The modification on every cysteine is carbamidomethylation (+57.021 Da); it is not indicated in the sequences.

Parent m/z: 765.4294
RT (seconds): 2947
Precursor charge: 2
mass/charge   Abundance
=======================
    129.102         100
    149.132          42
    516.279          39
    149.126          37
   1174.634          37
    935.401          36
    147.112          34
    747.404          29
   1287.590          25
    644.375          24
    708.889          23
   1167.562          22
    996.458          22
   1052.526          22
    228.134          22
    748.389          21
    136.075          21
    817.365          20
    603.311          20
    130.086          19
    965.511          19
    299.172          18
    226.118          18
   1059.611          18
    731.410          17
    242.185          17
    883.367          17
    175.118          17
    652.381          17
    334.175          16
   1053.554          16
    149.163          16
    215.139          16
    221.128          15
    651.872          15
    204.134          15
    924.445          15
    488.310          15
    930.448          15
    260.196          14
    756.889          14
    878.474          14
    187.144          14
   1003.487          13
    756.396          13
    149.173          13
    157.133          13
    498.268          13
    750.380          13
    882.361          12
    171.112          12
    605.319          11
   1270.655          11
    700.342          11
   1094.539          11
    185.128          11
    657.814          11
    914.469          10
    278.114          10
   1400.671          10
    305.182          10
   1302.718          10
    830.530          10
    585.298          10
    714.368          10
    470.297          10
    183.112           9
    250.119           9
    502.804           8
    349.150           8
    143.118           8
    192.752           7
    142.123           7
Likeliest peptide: LNKDNDTLKDLLK - very strong
Modified residues: none | Formula: C66H116N18O23 | Calculated monoisotopic mass: 1528.8461 Da | Mass error: -1.2 ppm | Matched intensity: 29% | Bonds covered: 10 of 12 | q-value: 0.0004 | Organism: Homo sapiens | Observed mass: 1528.844 Da | Order not shown by the fragments: T7-L8, D10-L11
Assigned peaks:
147.112,y1
260.196,y2
488.310,y4
830.530,y7
1059.611,y9
1174.634,y10
1302.718,y11
651.872,y11²⁺
708.889,y12²⁺
228.134,b2
585.298,b5
914.469,b8
1270.655,b11
129.102,y1-H2O
130.086,y1-NH3
242.185,y2-H2O
470.297,y4-H2O

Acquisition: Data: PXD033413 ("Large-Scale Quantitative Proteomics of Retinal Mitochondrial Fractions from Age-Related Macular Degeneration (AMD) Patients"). Organism: Homo sapiens. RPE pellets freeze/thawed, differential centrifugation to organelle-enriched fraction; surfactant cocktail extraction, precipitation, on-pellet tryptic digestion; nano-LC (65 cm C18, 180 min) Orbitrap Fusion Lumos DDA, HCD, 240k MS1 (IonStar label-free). The sample: material: retinal pigment epithelium, organelle-enriched fraction; clinical group: no AMD (Minnesota Grading System stage 1). Enzyme: trypsin. The spectra were recorded on Orbitrap Fusion Lumos.